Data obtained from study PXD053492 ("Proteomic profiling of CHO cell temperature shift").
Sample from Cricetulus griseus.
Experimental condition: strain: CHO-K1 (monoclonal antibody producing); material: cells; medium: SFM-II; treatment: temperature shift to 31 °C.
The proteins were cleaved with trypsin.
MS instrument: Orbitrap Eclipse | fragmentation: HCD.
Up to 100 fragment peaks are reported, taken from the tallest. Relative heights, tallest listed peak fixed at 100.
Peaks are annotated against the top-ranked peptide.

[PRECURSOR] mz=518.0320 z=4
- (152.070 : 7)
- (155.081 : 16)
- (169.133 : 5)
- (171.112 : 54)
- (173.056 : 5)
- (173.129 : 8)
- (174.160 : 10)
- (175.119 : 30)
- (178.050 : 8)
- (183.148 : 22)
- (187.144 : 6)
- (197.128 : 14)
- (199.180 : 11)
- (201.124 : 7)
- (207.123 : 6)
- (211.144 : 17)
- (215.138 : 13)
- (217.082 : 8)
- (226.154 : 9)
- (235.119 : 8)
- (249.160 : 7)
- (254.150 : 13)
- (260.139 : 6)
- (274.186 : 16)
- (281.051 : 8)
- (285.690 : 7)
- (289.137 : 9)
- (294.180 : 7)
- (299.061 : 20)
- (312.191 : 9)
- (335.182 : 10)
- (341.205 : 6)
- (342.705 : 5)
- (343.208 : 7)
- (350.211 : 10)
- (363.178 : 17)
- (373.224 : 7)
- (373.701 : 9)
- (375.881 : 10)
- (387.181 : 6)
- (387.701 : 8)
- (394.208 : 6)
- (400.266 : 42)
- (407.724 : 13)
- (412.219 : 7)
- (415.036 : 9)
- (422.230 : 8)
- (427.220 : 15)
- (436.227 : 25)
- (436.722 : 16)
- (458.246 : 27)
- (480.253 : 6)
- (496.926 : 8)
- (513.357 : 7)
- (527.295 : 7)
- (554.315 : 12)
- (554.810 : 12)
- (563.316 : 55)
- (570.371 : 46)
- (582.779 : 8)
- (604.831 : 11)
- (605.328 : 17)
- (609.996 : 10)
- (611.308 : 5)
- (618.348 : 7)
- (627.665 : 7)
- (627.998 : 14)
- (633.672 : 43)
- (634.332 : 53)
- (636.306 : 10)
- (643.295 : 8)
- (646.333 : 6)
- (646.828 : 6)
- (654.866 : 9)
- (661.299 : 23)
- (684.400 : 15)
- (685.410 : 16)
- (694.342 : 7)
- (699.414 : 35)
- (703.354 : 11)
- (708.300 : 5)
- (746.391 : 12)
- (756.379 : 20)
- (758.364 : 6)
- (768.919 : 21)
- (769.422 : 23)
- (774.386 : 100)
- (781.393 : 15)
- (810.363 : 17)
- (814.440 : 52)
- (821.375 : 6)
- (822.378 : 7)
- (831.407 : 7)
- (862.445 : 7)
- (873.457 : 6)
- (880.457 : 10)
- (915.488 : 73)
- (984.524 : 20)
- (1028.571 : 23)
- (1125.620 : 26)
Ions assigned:
- y8, 915.488
- y10++, 563.316
- b2, 171.112
- y7, 814.440
- y5, 570.371
- y19+++, 633.672
- y3, 400.266
- y6, 699.414
- y1, 175.119
- y8++, 458.246
- y10, 1125.620
- y15++ isotope, 769.422
- y9, 1028.571
- LP-CO internal, 183.148
- y15++, 768.919
- AGPH internal, 363.178
- LP internal, 211.144
- GP internal, 155.081
- PLTD internal, 427.220
- LT-H2O internal, 197.128
- LT internal, 215.138
- y7++, 407.724
- y10-H2O++, 554.315
- y10+++, 375.881
- y18+++, 609.996
- y6++, 350.211
- y12-NH3++, 654.866
- PK internal, 226.154
- PLT internal, 312.191
- PH internal, 235.119
- SL-CO internal, 173.129
- TD internal, 217.082
- PLT-H2O internal, 294.180
- SL internal, 201.124
- y5++, 285.690
- b10, 831.407
- PGGSL internal, 412.219
- PH-CO internal, 207.123
- LT-CO internal, 187.144
- y6-H2O++, 341.205
Putative IDs:
  AVAGPHPGGSLPLTDEGLPKR (prob. 0.98)
Modified residues: none | Formula: C91H149N27O28 | Monoisotopic mass: 2068.1065 Da | Backbone bonds with an ion: 12 of 20 | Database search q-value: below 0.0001 | Protein: NADH dehydrogenase [ubiquinone] flavoprotein 3, mitochondrial (Ndufv3, G3HLE5) | Taxon: Cricetulus griseus | Precursor neutral mass: 2068.099 Da | Residues whose order the peaks leave open: A1-V2, G4-H6, P7-S10, G17-L18, P19-K20